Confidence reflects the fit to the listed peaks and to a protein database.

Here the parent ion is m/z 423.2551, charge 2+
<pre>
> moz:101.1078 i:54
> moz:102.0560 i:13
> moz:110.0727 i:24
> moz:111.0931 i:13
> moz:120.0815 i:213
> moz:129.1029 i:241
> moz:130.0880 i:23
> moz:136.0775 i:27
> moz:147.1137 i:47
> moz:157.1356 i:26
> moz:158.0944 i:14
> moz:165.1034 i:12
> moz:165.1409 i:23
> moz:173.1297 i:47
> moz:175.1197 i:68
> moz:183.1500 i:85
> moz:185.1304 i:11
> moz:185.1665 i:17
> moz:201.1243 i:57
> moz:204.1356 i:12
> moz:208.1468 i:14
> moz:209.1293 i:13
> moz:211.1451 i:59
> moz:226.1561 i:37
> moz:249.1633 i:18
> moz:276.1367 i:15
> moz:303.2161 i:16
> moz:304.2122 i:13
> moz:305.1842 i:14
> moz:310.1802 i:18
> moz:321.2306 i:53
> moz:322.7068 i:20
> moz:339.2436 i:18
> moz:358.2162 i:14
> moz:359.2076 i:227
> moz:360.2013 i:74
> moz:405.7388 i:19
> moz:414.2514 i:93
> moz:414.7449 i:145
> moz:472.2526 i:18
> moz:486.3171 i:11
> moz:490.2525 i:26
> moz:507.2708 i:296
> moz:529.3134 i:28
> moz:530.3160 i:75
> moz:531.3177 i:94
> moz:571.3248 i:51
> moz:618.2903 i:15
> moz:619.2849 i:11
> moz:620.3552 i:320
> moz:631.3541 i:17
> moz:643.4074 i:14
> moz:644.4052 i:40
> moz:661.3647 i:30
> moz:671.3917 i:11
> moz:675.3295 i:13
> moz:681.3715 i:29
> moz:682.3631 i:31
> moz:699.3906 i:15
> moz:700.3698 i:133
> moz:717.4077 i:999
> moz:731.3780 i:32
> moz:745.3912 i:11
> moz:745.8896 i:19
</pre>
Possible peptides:
1) KPLFGQR (very strong, 99%)
PTMs: none
Theoretical neutral mass: 844.4919 Da
Bonds covered: 5 of 6
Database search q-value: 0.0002
Protein: uroporphyrinogen-III C-methyltransferase (DEACI_2418, A0A8S0X5L2)
Protein's organism: Acididesulfobacillus acetoxydans
Neutral mass: 844.496 Da
Peak identities:
<pre>
> moz:101.1078 i:54 label:a1
> moz:102.0560 i:13 label:unassigned
> moz:110.0727 i:24 label:unassigned
> moz:111.0931 i:13 label:unassigned
> moz:120.0815 i:213 label:imm F
> moz:129.1029 i:241 label:unassigned
> moz:130.0880 i:23 label:unassigned
> moz:136.0775 i:27 label:unassigned
> moz:147.1137 i:47 label:unassigned
> moz:157.1356 i:26 label:unassigned
> moz:158.0944 i:14 label:y1-NH3
> moz:165.1034 i:12 label:unassigned
> moz:165.1409 i:23 label:unassigned
> moz:173.1297 i:47 label:unassigned
> moz:175.1197 i:68 label:y1
> moz:183.1500 i:85 label:int(PL-CO)
> moz:185.1304 i:11 label:unassigned
> moz:185.1665 i:17 label:unassigned
> moz:201.1243 i:57 label:unassigned
> moz:204.1356 i:12 label:unassigned
> moz:208.1468 i:14 label:b2-H2O
> moz:209.1293 i:13 label:b2-NH3
> moz:211.1451 i:59 label:int(PL)
> moz:226.1561 i:37 label:b2
> moz:249.1633 i:18 label:unassigned
> moz:276.1367 i:15 label:unassigned
> moz:303.2161 i:16 label:unassigned
> moz:304.2122 i:13 label:unassigned
> moz:305.1842 i:14 label:unassigned
> moz:310.1802 i:18 label:unassigned
> moz:321.2306 i:53 label:b3-H2O
> moz:322.7068 i:20 label:unassigned
> moz:339.2436 i:18 label:b3
> moz:358.2162 i:14 label:int(PLF)
> moz:359.2076 i:227 label:y6++
> moz:360.2013 i:74 label:y3
> moz:405.7388 i:19 label:unassigned
> moz:414.2514 i:93 label:prec-H2O++
> moz:414.7449 i:145 label:prec-NH3++
> moz:472.2526 i:18 label:unassigned
> moz:486.3171 i:11 label:unassigned
> moz:490.2525 i:26 label:unassigned
> moz:507.2708 i:296 label:y4
> moz:529.3134 i:28 label:unassigned
> moz:530.3160 i:75 label:unassigned
> moz:531.3177 i:94 label:unassigned
> moz:571.3248 i:51 label:unassigned
> moz:618.2903 i:15 label:unassigned
> moz:619.2849 i:11 label:unassigned
> moz:620.3552 i:320 label:y5
> moz:631.3541 i:17 label:unassigned
> moz:643.4074 i:14 label:unassigned
> moz:644.4052 i:40 label:unassigned
> moz:661.3647 i:30 label:unassigned
> moz:671.3917 i:11 label:b6
> moz:675.3295 i:13 label:unassigned
> moz:681.3715 i:29 label:unassigned
> moz:682.3631 i:31 label:unassigned
> moz:699.3906 i:15 label:unassigned
> moz:700.3698 i:133 label:unassigned
> moz:717.4077 i:999 label:y6
> moz:731.3780 i:32 label:unassigned
> moz:745.3912 i:11 label:unassigned
> moz:745.8896 i:19 label:unassigned
</pre>

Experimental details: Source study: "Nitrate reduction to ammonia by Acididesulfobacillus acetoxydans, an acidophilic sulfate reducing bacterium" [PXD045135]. This one is from Acididesulfobacillus acetoxydans. Conditions of this sample: strain: DSM 29876; material: cells; medium: anoxic basal medium with glycerol and yeast extract; time: mid-exponential phase; treatment: nitrate as electron acceptor (20 mM nitrate). Cleavage enzyme: trypsin. Instrument = Orbitrap Exploris 480; fragmentation = HCD.